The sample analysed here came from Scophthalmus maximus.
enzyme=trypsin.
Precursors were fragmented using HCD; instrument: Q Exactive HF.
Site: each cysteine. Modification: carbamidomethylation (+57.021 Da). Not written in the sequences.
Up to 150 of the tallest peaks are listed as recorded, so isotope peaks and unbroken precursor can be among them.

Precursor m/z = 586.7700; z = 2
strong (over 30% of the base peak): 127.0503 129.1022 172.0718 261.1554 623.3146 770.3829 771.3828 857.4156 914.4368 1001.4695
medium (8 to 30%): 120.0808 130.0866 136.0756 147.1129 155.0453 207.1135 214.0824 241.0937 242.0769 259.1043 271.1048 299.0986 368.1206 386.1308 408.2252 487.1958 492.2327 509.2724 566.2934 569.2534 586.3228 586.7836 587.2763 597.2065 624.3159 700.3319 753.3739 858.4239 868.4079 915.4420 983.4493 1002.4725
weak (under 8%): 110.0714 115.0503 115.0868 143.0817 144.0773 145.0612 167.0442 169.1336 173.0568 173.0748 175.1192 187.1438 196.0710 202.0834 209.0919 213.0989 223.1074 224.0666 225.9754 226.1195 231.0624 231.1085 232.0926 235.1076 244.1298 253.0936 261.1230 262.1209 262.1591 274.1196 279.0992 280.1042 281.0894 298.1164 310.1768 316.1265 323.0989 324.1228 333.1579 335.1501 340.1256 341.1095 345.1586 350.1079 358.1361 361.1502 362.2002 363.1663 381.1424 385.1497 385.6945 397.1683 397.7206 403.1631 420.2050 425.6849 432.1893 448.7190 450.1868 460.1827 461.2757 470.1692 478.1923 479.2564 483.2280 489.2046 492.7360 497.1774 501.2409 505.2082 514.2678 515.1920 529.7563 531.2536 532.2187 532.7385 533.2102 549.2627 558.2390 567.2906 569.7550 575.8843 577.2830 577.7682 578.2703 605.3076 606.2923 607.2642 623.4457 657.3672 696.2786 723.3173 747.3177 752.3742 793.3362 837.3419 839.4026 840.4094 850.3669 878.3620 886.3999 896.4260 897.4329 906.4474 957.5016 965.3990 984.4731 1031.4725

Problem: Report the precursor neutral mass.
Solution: Subtract 1.00728 from the m/z and multiply the result by 2: 1171.525 Da.

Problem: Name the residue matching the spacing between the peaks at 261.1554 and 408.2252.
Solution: The step is 147.0698; phenylalanine (F) has residue mass 147.0684 and matches it.

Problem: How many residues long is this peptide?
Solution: Residue count: 12.

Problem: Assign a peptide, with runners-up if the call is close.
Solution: GNSGSFGGTFNK
ID confidence: 99%
Other candidates: none

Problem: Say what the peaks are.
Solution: 623.31 is y6+; 770.38 is y7+; 172.07 is b2+; 1001.47 is y10+; 914.44 is y9+; 857.42 is y8+; 127.05 is int. SG-H2O; 771.38 is y7+ 13C; 129.10 is y1-H2O+; 261.16 is y2+; 155.05 is b2-NH3+; 1002.47 is y10+ 13C; 120.08 is F immonium; 147.11 is y1+; 566.29 is y5+; 915.44 is y9+ 13C; 624.32 is y6+ 13C; 408.23 is y3+; 259.10 is b3+; 858.42 is y8+ 13C; 492.23 is y10-H2O++; 299.10 is b4-NH3+; 214.08 is int. SGS-H2O; 242.08 is b3-NH3+; 983.45 is y10-H2O+; 386.13 is b5-NH3+; 130.09 is y1-NH3+; 509.27 is y4+; 241.09 is b3-H2O+; 207.11 is int. SF-CO; 549.26 is y5-NH3+; 145.06 is int. SG; 577.77 is parent-H2O++; 492.74 is y10-H2O++ 13C; 532.22 is b6-H2O+; 244.13 is y2-NH3+; 896.43 is y9-H2O+; 232.09 is int. SGS; 578.27 is parent-H2O++ 13C; 752.37 is y7-H2O+; 144.08 is a2+; 298.12 is b4-H2O+; 897.43 is y9-H2O+ 13C; 202.08 is int. NS; 420.21 is y8-H2O++; 839.40 is y8-H2O+; 605.31 is y6-H2O+; 606.29 is y6-NH3+; 235.11 is int. SF; 316.13 is b4+; 385.69 is y7++; 385.15 is b5-H2O+; 115.05 is int. GG; 345.16 is int. TFN-H2O; 363.17 is int. TFN; 840.41 is y8-H2O+ 13C; 231.11 is a3+; 501.24 is y10++; 173.07 is b2+ 13C; 262.16 is y2+ 13C; 448.72 is y9-H2O++; 262.12 is int. FN
Likely interfering peptide: AAYDYEVNTK (2+), giving 143.08 is b2+; 461.28 is y4+; 753.37 is y6+; 868.41 is y7+; 1031.47 is y8+